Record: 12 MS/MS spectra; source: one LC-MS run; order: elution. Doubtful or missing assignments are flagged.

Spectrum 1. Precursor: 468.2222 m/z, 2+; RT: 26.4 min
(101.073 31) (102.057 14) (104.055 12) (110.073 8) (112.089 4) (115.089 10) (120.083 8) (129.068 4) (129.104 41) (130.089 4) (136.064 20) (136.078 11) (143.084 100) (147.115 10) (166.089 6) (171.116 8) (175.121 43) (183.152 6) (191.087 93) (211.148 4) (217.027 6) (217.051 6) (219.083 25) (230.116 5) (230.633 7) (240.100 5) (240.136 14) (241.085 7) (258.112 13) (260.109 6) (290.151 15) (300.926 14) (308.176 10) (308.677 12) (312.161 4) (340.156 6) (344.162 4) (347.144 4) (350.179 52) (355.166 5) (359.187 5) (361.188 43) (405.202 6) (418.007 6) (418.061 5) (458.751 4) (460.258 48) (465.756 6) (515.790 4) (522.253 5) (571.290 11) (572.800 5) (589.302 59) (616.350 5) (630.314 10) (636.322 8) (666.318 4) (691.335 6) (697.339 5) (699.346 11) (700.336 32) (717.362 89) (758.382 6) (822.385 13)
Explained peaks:
* 101.07 = imm Q
* 102.06 = imm E
* 104.06 = imm M
* 112.09 = imm R-NH3
* 171.12 = internal VA
* 175.12 = y1
* 191.09 = a2
* 219.08 = b2
* 230.12 = internal QE-CO
* 230.63 = y4++
* 240.10 = internal QE-H2O
* 258.11 = internal QE
* 260.11 = internal MQ
* 290.15 = y2
* 344.16 = y3-NH3
* 347.14 = b3
* 350.18 = y6-H2O++
* 359.19 = y6++
* 361.19 = y3
* 460.26 = y4
* 571.29 = y5-H2O
* 589.30 = y5
* 699.35 = y6-H2O
* 700.34 = y6-NH3
* 717.36 = y6
Likeliest peptide: SMQEVADR
Confidence: near certain

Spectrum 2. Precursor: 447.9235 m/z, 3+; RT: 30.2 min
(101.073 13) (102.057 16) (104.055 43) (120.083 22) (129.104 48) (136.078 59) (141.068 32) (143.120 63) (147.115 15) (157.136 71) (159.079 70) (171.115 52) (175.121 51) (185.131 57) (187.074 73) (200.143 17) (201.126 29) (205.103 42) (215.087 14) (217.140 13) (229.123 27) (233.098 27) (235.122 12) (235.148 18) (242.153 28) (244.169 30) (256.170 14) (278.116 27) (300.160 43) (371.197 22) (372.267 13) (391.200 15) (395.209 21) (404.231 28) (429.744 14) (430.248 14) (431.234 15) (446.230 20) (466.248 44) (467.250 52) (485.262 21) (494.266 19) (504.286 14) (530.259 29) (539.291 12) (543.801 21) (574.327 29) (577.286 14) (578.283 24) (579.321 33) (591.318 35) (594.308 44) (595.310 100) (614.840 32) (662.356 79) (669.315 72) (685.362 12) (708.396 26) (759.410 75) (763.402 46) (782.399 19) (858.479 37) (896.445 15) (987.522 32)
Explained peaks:
* 101.07 = imm Q
* 102.06 = imm E
* 129.10 = y1-H2O
* 147.12 = y1
* 157.14 = a2
* 185.13 = b2
* 235.15 = y4-H2O++
* 242.15 = internal AAV
* 244.17 = y2
* 256.17 = b3
* 371.20 = internal AAVE
* 372.27 = y3
* 429.74 = y8++
* 430.25 = y8++ isotope
* 485.26 = y9-H2O++
* 494.27 = y9++
* 543.80 = y10++
* 574.33 = y5
* 579.32 = y11++
* 614.84 = y12++
* 685.36 = y6-NH3
* 759.41 = y7
* 858.48 = y8
* 987.52 = y9
Likeliest peptide: IAAVEVGQSDKPK
Confidence: near certain
Probable co-eluting peptide: DAIQAGYR, 2+, precursor 447.23. Ions: y1 175.12, b2 187.07, b3 300.16, y3 395.21, y4 466.25, y5 594.31

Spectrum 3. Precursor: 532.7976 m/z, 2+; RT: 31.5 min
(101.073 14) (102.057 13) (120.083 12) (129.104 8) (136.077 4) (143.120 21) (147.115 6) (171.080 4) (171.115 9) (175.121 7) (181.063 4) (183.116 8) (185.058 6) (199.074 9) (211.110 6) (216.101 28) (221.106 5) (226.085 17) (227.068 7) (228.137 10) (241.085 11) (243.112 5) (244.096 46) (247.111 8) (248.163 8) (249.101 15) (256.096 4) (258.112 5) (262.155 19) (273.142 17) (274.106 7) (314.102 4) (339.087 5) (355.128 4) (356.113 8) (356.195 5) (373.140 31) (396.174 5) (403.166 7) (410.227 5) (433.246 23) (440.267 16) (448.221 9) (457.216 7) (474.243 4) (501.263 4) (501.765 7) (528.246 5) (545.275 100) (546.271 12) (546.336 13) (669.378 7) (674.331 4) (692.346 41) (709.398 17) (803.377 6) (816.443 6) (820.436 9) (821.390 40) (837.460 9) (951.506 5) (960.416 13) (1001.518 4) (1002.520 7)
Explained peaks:
* 101.07 = imm Q
* 129.10 = y1-H2O
* 136.08 = imm Y
* 147.12 = y1
* 211.11 = b2-NH3
* 228.14 = b2
* 248.16 = y2
* 356.20 = b3
* 410.23 = y7-H2O++
* 433.25 = y4
* 546.34 = y5
* 709.40 = y6
* 820.44 = y7-NH3
* 837.46 = y7
* 951.51 = y8
Likeliest peptide: LNQYIGQTK
Confidence: very likely
Probable co-eluting peptide: NEEFPGESR, 2+, precursor 532.74. Ions: y1 175.12, b2 244.10, y2 262.16, b3 373.14, y4 448.22, y5 545.28, y6 692.35, y7 821.39

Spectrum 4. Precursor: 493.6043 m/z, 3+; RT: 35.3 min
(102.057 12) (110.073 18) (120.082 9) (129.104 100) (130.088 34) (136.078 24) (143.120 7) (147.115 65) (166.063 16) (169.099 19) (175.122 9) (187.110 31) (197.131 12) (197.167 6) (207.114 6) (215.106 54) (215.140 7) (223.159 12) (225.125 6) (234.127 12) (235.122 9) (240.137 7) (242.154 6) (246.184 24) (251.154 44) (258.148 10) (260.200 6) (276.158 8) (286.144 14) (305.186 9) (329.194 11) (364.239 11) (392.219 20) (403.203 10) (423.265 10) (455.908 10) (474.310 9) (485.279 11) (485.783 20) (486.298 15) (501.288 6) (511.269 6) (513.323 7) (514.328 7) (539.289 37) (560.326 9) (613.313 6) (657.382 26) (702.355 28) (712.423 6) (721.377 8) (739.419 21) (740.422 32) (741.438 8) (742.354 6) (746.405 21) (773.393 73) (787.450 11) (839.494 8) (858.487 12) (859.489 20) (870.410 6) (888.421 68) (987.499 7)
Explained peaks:
* 110.07 = imm H
* 129.10 = y1-H2O
* 130.09 = y1-NH3
* 136.08 = imm Y
* 147.12 = y1
* 223.16 = a2
* 251.15 = b2
* 260.20 = y2
* 329.19 = y5++
* 364.24 = b3
* 403.20 = b7-NH3++
* 423.27 = y3
* 455.91 = y11+++
* 511.27 = internal PHYL
* 560.33 = y4
* 657.38 = y5
* 721.38 = b6
* 740.42 = y6-H2O
* 987.50 = y8
Likeliest peptide: LHLQNDTPHYLK
Confidence: near certain
Probable co-eluting peptide: VDAYFSGTK, 2+, precursor 494.25. Ions: b2 215.11, b3 286.14, y3 305.19, y4 392.22, y5 539.29, y6 702.36, y7 773.39, y8 888.42

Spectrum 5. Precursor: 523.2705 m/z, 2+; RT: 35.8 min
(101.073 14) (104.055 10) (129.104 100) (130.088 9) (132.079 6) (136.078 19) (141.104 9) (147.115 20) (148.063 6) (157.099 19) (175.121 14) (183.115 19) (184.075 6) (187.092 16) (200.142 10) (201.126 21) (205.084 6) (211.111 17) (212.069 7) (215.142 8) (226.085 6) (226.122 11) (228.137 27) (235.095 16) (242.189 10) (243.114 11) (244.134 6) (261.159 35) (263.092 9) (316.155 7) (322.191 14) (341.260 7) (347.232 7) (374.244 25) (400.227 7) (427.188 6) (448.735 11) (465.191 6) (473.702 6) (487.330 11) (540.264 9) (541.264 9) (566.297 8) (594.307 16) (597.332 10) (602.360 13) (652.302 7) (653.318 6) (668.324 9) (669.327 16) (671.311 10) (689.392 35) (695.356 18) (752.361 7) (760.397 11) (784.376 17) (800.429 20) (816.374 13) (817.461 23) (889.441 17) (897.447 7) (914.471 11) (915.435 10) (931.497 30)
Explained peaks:
* 129.10 = a2
* 130.09 = y1-NH3
* 136.08 = imm Y
* 147.12 = y1
* 157.10 = b2
* 347.23 = y3
* 597.33 = y5
* 760.40 = y6
* 889.44 = y7
Likeliest peptide: GVEYSYTVK
Confidence: near certain

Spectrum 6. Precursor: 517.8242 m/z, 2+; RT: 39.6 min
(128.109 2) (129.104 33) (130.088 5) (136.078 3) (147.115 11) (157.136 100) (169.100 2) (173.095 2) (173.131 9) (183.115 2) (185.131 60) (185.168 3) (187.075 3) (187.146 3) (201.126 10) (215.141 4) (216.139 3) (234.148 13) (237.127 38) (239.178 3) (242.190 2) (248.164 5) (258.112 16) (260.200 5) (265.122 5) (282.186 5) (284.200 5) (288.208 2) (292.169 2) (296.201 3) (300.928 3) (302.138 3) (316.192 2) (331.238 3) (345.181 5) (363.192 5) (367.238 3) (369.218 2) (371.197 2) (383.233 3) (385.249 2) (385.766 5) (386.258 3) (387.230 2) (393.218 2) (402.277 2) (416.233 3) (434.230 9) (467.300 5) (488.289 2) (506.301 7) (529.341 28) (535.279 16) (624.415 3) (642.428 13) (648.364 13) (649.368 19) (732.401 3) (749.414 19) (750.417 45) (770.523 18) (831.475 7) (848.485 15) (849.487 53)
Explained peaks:
* 129.10 = y1-H2O
* 130.09 = y1-NH3
* 136.08 = imm Y
* 147.12 = y1
* 237.13 = a2
* 248.16 = y2
* 265.12 = b2
* 282.19 = internal IPA
* 383.23 = internal PALT
* 385.77 = y7++
* 393.22 = b3
* 467.30 = y8++
* 488.29 = b4-H2O
* 506.30 = b4
* 529.34 = y5
* 624.42 = y6-H2O
* 642.43 = y6
* 770.52 = y7
Likeliest peptide: TYKIPALTK
Confidence: near certain
Probable co-eluting peptide: AIVTLTAESK, 2+, precursor 516.81. Ions: b2 185.13, y2 234.15, b3 284.20, y3 363.19, b4 385.25, y4 434.23, y5 535.28, y6 648.36, y7 749.41, y8 848.49

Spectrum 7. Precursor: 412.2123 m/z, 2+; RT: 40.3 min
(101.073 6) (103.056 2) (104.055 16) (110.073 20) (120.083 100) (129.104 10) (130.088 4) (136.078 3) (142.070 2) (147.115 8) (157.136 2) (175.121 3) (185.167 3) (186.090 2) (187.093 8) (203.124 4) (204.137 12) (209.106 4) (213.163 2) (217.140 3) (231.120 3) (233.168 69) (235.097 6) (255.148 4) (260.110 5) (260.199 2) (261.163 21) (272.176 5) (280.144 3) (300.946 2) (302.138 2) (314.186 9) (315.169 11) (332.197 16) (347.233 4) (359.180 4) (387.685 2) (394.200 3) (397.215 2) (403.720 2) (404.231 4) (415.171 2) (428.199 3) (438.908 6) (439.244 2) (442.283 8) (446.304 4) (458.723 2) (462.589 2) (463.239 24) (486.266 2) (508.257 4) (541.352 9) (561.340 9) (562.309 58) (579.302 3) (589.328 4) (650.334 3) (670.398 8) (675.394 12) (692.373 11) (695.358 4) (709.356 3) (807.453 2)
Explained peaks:
* 104.06 = imm M
* 129.10 = y1-H2O
* 130.09 = y1-NH3
* 147.12 = y1
* 235.10 = a2
* 260.20 = y2
* 347.23 = y3
* 446.30 = y4
* 692.37 = y6
Likeliest peptide: MMDVSIK
Confidence: very likely

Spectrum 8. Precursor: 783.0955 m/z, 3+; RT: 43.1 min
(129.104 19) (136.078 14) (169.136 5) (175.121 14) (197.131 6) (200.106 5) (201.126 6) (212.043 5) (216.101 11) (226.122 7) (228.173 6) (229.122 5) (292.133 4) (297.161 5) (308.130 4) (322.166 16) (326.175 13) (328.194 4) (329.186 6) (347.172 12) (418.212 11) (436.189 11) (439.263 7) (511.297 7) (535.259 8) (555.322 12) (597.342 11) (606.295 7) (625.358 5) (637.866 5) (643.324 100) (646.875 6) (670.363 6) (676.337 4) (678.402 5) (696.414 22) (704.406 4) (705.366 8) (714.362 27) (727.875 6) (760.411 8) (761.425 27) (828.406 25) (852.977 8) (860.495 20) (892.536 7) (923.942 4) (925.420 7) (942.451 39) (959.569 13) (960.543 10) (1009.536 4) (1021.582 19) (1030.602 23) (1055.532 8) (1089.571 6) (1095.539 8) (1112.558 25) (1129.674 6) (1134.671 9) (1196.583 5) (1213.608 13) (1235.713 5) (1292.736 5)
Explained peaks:
* 169.14 = internal PV-CO
* 175.12 = y1
* 197.13 = internal PV
* 200.11 = internal QA
* 201.13 = internal VE-CO
* 226.12 = internal PQ
* 228.17 = b2
* 229.12 = internal VE
* 297.16 = internal APQ
* 322.17 = y6++
* 326.18 = internal PVE
* 347.17 = y3
* 418.21 = y4
* 439.26 = internal PVEI
* 511.30 = b11++
* 637.87 = b14-H2O++
* 643.32 = y6
* 646.88 = b14++
* 678.40 = b8-H2O
* 696.41 = b8
* 714.36 = y7
* 828.41 = y8
* 852.98 = b18++
* 892.54 = b10
* 925.42 = y9-NH3
* 942.45 = y9
* 1021.58 = b11
* 1055.53 = y10
* 1095.54 = y11-NH3
* 1112.56 = y11
* 1134.67 = b12
* 1196.58 = y12-NH3
* 1213.61 = y12
* 1235.71 = b13
* 1292.74 = b14
Likeliest peptide: VKTAGPAAPVEITGLNNAPQAGDR
Confidence: near certain
Probable co-eluting peptide: SGYQVAVVGATGAVGTK, 2+, precursor 782.93. Ions: b3 308.13, b4 436.19, b5 535.26, b6 606.30, y8 704.41, b7 705.37, y9 761.43, y10 860.50, y11 959.57, y12 1030.60, y13 1129.67

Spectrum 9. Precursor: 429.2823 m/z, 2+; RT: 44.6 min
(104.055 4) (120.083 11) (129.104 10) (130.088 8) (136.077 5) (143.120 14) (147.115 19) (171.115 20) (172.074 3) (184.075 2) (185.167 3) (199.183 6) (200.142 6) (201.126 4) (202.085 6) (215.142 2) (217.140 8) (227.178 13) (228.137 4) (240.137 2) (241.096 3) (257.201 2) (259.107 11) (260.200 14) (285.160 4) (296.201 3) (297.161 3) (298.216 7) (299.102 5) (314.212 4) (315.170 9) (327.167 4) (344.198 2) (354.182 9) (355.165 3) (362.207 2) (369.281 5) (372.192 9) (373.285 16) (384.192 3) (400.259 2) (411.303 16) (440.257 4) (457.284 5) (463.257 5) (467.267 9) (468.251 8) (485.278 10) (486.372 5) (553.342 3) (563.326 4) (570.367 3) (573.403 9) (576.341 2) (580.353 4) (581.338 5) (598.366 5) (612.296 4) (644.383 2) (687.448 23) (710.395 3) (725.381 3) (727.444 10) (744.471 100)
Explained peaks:
* 129.10 = y1-H2O
* 130.09 = y1-NH3
* 147.12 = y1
* 240.14 = b2-H2O
* 260.20 = y2
* 344.20 = a3
* 354.18 = b3-H2O
* 355.17 = b3-NH3
* 372.19 = b3
* 373.29 = y3
* 457.28 = a4
* 467.27 = b4-H2O
* 468.25 = b4-NH3
* 485.28 = b4
* 486.37 = y4
* 570.37 = a5
* 580.35 = b5-H2O
* 581.34 = b5-NH3
* 598.37 = b5
Likeliest peptide: EKNIIIK
Confidence: toss-up
Alternative assignments: [+42.0106]-KNSILIK, long shot

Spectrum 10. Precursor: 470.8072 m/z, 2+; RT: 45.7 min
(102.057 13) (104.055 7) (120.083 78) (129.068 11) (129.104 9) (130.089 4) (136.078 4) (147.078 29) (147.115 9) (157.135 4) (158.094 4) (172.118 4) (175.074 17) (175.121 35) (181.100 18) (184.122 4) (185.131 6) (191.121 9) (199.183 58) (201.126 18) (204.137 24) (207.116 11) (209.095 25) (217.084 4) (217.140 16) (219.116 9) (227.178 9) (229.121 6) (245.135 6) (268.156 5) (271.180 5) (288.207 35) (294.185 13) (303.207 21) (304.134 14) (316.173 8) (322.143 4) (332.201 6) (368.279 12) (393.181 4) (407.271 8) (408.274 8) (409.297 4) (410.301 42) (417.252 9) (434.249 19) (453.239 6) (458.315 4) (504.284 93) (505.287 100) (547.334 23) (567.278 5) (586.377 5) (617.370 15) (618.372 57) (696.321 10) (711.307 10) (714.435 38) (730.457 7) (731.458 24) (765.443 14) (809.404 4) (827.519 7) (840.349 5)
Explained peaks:
* 158.09 = y1-NH3
* 175.12 = y1
* 199.18 = a2
* 227.18 = b2
* 458.32 = y4
* 586.38 = y5
* 714.44 = y7
* 827.52 = y8
Likeliest peptide: ILGAQIIGR
Confidence: very likely
Probable co-eluting peptide: SSFAIMVGK, 2+, precursor 470.26. Ions: y1 147.12, b2 175.07, y2 204.14, y3 303.21, b3 322.14, b4 393.18, y4 434.25, y5 547.33, y6 618.37, y7 765.44

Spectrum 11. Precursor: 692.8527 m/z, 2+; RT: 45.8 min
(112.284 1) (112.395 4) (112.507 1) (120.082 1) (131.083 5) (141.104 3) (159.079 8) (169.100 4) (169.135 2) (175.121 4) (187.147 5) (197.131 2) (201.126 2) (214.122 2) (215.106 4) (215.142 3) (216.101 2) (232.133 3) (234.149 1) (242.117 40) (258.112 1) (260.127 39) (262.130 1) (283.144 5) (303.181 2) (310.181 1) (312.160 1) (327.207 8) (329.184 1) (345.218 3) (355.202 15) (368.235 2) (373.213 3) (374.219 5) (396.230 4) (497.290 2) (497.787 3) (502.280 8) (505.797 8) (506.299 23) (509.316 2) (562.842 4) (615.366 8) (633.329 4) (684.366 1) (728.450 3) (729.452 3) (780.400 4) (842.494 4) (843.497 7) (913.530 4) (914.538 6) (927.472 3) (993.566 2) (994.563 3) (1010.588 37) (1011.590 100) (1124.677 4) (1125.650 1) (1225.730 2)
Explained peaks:
* 120.08 = imm F
* 201.13 = b2
* 234.15 = y2
* 312.16 = b3-H2O
* 633.33 = y7
* 780.40 = y8
* 927.47 = y9
Likeliest peptide: LSEQFFGGADVSK
Confidence: very likely

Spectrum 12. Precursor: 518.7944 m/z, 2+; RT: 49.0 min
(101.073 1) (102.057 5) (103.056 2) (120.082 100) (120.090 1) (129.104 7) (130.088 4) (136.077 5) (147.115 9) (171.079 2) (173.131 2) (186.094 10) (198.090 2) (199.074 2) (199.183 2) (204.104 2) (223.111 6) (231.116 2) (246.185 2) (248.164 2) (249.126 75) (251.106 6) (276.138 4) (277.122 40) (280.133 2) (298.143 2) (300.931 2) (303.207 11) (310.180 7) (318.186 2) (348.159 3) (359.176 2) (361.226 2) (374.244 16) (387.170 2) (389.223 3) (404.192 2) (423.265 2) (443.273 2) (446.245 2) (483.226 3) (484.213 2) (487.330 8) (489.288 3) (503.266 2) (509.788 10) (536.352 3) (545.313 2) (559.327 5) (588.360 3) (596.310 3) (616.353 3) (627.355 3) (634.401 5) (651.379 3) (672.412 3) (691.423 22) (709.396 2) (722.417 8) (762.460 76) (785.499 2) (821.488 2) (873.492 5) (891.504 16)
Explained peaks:
* 101.07 = a1
* 129.10 = y1-H2O
* 130.09 = y1-NH3
* 136.08 = imm Y
* 147.12 = y1
* 198.09 = b2-H2O
* 199.07 = b2-NH3
* 298.14 = b3-NH3
* 310.18 = y2
* 423.27 = y3
* 483.23 = b5-H2O
* 484.21 = b5-NH3
* 509.79 = prec-H2O++
* 536.35 = y4
* 596.31 = b6-H2O
* 651.38 = y5
* 709.40 = b7-H2O
* 722.42 = y6
* 821.49 = y7
Likeliest peptide: QSVADLLYK
Confidence: very likely
Probable co-eluting peptide: FEAGFIAGVK, 2+, precursor 519.79. Ions: y2 246.19, b2 277.12, y3 303.21, b3 348.16, y4 374.24, y5 487.33, y6 634.40, y7 691.42, y8 762.46, y9 891.50

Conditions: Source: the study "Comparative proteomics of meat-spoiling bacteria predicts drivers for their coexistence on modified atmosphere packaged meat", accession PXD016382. Sample details: material: bacterial cells; medium: meat simulation medium; time: exponential growth phase. The protein sample was treated with trypsin for digestion. Note that the data were acquired on Q Exactive HF-X with HCD fragmentation.